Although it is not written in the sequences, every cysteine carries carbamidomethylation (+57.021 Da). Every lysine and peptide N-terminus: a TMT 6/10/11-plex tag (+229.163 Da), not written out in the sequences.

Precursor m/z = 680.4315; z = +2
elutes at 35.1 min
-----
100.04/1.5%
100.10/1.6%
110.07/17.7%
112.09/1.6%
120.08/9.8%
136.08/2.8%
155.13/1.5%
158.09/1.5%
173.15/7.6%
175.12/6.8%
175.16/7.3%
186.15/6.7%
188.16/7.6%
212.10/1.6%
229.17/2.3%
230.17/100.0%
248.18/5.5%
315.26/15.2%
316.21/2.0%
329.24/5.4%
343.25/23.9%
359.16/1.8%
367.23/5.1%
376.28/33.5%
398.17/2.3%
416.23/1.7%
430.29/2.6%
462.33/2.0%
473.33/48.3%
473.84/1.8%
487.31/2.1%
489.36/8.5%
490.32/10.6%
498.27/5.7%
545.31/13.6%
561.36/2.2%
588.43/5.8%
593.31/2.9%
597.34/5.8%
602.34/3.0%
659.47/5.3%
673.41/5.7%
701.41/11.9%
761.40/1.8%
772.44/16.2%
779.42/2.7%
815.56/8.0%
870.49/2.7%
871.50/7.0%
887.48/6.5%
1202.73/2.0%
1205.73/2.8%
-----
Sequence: LSDGVAVIK
Confidence: very high
Precursor mass error: -4.0 ppm
Bonds covered: 8 of 8
Protein: 60 kDa heat shock protein, mitochondrial (hspd1, Q803B0)
Residues: 397-405
Species: Danio rerio
Fragment annotation: {"cleaved tag": 230.17, "a1": 315.26, "b1": 343.25, "internal-SDGV": 359.16, "y1": 376.28, "b2": 430.29, "y2": 489.36, "b3": 545.31, "y3": 588.43, "b4": 602.34, "y4": 659.47, "a5": 673.41, "b5": 701.41, "b6": 772.44, "y6": 815.56, "b7": 871.50}

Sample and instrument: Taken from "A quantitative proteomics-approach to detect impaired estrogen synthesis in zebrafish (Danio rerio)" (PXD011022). The material is from Danio rerio. The digestion used trypsin. Tandem mass spectra were obtained on Q Exactive.